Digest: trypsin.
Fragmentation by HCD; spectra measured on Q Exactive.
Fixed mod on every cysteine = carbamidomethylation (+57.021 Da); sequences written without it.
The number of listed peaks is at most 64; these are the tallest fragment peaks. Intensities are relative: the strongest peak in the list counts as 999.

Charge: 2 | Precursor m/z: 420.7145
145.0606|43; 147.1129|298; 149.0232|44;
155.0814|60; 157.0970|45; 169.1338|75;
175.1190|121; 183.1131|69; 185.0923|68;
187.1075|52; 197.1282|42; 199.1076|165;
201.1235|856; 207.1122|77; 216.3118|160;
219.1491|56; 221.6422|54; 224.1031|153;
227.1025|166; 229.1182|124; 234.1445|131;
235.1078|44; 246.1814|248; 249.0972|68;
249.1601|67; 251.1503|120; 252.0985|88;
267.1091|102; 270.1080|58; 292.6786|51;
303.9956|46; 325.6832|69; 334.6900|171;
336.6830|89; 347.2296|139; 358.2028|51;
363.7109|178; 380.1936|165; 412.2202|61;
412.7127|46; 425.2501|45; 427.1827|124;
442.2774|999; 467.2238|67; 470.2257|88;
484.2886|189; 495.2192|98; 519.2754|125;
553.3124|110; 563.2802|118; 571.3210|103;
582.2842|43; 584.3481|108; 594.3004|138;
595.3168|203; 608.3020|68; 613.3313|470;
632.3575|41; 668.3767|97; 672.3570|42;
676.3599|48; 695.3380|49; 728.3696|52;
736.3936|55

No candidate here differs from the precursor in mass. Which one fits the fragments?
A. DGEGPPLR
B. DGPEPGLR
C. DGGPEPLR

B
How many b and y ions match? 3 for A, 7 for B and 3 for C.

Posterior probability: 95%
Explained peaks: 175.1190 -> y1 +R; 442.2774 -> y4 +PGL; 221.6422 -> y4²⁺; 571.3210 -> y5 +E; 668.3767 -> y6 +P; 334.6900 -> y6²⁺; 270.1080 -> b3 +DGP; 425.2501 -> y4-NH3; 553.3124 -> y5-H2O; 325.6832 -> y6-H2O²⁺; 252.0985 -> b3-H2O; 145.0606 -> a2